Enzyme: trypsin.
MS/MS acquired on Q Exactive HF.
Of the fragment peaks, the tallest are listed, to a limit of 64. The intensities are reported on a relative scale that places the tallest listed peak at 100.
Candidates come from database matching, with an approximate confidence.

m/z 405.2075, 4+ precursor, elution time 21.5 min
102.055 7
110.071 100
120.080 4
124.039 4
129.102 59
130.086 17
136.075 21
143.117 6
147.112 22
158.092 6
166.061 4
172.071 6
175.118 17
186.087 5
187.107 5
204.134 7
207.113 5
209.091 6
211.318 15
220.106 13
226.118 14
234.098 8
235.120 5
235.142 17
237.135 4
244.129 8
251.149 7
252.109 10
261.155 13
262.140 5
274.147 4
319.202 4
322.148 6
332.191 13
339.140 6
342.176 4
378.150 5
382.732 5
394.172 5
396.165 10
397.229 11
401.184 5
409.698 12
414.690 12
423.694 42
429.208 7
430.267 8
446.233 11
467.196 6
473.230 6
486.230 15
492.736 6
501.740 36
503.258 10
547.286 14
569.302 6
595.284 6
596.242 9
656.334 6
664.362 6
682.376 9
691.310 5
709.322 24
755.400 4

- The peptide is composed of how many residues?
  17 residues.

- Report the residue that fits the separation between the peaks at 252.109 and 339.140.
  The gap equals 87.031 and corresponds to serine (S), which has a residue mass of 87.032.

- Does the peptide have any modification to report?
  Negative.

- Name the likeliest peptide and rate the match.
  * GGHSGAEIHVGLGNANK: 0.99

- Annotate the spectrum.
  imm(H) = 110.071 | y1-H2O = 129.102 | b9^2 = 423.694 | b11^2 = 501.740 | b8 = 709.322 | y1 = 147.112 | y1-NH3 = 130.086 | y5-NH3 = 486.230 | y3 = 332.191 | y2 = 261.155 | b9-H2O^2 = 414.690 | y4 = 446.233 | y5 = 503.258 | b5 = 396.165 | b3 = 252.109 | b7 = 596.242 | y2-NH3 = 244.129 | b3-H2O = 234.098 | y4-NH3 = 429.208 | int IH = 251.149 | imm(E) = 102.055 | b11-H2O^2 = 492.736 | b6 = 467.196 | y7-NH3 = 656.334 | b4 = 339.140 | int GN = 172.071 | b10^2 = 473.230 | int NA-CO = 158.092 | int NA = 186.087 | b8-H2O = 691.310 | b5-H2O = 378.150 | int GLGN = 342.176 | int HV = 237.135 | y8-NH3 = 755.400

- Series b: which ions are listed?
  b3, b4, b5, b6, b7, b8, b9, b10 and b11.

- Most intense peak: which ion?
  mz=110.071; ion=imm(H); description=the immonium ion of histidine

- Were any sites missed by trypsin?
  Missed cleavages: none.